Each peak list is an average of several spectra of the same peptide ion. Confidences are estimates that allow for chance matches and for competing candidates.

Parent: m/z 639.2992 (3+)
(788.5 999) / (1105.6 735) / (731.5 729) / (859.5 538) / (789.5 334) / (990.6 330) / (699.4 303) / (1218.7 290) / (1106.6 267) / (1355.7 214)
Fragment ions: 731.5 [y6+], 788.5 [y7+], 859.5 [y8+], 990.6 [y9+], 1105.6 [y10+], 1218.7 [y11+], 1355.7 [y12+], 789.5 [y7+ isotope], 1106.6 [y10+ isotope]
Possible peptides:
  VQWM[+15.9949]HIDMAGPVWSDK: more likely than not, 70%
  VQW[+15.9949]MHIDMAGPVWSDK: less likely, 15%

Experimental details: Organism(s): Zea mays. Note that fragmentation was by HCD. Fragment m/z values are accurate only to about 0.5.